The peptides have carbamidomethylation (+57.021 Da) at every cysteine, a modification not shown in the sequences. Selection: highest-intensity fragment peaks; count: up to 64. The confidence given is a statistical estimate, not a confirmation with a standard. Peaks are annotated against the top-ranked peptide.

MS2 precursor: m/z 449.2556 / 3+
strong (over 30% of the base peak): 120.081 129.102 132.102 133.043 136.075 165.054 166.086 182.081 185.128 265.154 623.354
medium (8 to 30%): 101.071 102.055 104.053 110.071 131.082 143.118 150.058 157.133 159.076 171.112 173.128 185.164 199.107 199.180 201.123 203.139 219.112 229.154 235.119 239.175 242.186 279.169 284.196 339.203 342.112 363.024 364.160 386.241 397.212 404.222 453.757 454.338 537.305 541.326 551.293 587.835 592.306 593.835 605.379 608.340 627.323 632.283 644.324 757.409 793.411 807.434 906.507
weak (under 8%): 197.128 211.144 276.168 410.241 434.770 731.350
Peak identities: 102.055 is imm(E); 132.102 is y_1; 386.241 is b_4; 537.305 is y_9^2+; 551.293 is b_10^2+; 644.324 is b_6; 757.409 is b_7
Call: SGKLEELKESIL 90%
Modified residues: none
Chemical formula: C59H104N14O21
Theoretical neutral mass: 1344.7500 Da
Explained intensity: 13%
Bond coverage: 6 of 11
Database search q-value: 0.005
Protein match: 26S proteasome non-ATPase regulatory subunit 10 (PSMD10, O75832)
Residues whose order the peaks leave open: S1-K3, K8-S10

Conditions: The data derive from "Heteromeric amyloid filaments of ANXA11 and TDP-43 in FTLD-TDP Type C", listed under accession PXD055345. Origin (species): Homo sapiens. Conditions of this sample: material: prefrontal cortex, sarkosyl-insoluble filament extract; clinical group: FTLD-TDP type C; extract: sarkosyl-insoluble, chymotrypsin digest; fraction: 2. The protein sample was treated with chymotrypsin for digestion. Tandem mass spectra were obtained on Q Exactive Plus by means of HCD fragmentation.